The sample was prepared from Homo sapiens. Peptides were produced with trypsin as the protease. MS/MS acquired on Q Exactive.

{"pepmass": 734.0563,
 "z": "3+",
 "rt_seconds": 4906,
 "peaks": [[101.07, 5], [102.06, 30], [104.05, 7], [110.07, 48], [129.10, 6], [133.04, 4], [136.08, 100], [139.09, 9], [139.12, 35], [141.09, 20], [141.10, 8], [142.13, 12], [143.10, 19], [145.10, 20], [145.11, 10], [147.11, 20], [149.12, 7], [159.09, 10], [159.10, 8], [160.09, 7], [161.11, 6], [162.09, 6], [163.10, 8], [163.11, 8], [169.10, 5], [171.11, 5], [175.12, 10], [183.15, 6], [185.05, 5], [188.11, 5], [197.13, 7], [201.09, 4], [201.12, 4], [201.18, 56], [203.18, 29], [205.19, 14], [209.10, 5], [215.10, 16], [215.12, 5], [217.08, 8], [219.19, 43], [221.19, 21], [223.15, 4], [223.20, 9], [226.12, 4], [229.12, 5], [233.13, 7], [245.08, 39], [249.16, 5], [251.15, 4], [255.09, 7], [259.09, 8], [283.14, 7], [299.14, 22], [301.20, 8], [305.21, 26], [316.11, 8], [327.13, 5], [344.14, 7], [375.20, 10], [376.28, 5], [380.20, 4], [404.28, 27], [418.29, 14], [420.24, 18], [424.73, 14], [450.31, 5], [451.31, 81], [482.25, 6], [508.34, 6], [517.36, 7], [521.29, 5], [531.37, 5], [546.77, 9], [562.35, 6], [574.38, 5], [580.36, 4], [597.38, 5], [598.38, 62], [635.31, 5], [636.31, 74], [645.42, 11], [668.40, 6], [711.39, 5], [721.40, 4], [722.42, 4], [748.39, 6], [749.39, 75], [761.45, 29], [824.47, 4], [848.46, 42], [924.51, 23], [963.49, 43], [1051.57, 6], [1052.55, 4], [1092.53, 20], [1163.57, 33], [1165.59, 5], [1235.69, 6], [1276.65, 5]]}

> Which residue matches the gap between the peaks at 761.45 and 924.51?
The residue mass of tyrosine (Y) is 163.06, which matches the gap of 163.06.

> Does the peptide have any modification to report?
Yes. Present: an iTRAQ 8-plex tag on the N-terminus and an iTRAQ 8-plex tag on K13.

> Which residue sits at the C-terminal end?
The residue is lysine (K).

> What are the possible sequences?
(itraq8)-DTDIVDEAIYYFK(itraq8)
How sure: 0.99
Alternative assignments: -

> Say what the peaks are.
E immonium (102.06), Y immonium (136.08), intact tag (305.21), internal DEA (316.11), internal VDE (344.14), b1 (420.24), y1 (451.31), b2 (521.29), y2 (598.38), b3 (636.31), a4 (721.40), b4 (749.39), y3 (761.45), b5 (848.46), y4 (924.51), b6 (963.49), b7 (1092.53), b8 (1163.57), b9 (1276.65)

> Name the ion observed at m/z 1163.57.
m/z 1163.57 is due to b8, that is, the first 8 residues (DTDIVDEA), charge 1+.

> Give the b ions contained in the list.
b1, b2, b3, b4, b5, b6, b7, b8 and b9.

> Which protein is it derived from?
Actin-related protein 2/3 complex subunit 3 (ARPC3, O15145), residues 38 to 50.

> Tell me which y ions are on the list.
y1, y2, y3 and y4.